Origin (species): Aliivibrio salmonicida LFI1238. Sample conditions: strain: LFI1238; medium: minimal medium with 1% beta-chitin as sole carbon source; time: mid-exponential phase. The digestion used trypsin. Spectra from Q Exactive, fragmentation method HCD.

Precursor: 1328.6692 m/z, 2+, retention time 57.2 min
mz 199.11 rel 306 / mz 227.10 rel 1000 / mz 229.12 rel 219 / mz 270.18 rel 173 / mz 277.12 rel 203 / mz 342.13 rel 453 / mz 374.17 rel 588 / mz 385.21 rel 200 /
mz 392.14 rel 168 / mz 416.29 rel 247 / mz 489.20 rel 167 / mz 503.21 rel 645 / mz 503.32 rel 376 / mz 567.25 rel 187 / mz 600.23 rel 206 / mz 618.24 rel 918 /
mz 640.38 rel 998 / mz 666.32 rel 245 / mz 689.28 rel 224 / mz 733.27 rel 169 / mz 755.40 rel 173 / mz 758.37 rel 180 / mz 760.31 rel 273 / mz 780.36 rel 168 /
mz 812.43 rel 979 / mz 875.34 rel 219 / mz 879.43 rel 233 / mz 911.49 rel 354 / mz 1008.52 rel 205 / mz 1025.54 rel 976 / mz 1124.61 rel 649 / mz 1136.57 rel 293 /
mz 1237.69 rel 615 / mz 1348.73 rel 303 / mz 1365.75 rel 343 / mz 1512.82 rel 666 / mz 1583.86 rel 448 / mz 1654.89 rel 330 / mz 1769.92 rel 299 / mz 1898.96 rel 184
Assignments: y4 416.29, y5 503.32, y6 640.38, y7 755.40, y8 812.43, y9 911.49, y10 1025.54, y11 1124.61, y12 1237.69, y13 1365.75, y14 1512.82, y15 1583.86, y16 1654.89, y17 1769.92, y18 1898.96, y21^2 1136.57, b3 270.18, b4 385.21, b7 758.37, y10-17 1008.52, y13-17 1348.73, internal-PE-28 199.11, internal-PE 227.10, internal-ID 229.12, internal-EF 277.12, internal-DPE 342.13, internal-PEF 374.17, internal-FED 392.14, internal-DPEF 489.20, internal-PEFE 503.21, internal-PEFED 618.24, internal-PEFEDA 689.28
Candidate: GVIDPEFEDAAFQLVNVGDHSGLVK (99%)
PTMs: none; Elemental formula: C119H182N30O39; Mass error: +2.2 ppm; Cleavages seen: 17 of 24; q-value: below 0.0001; Taxon: Aliivibrio salmonicida; Residues the ladder does not order: G1-I3, P5-F7, G22-K25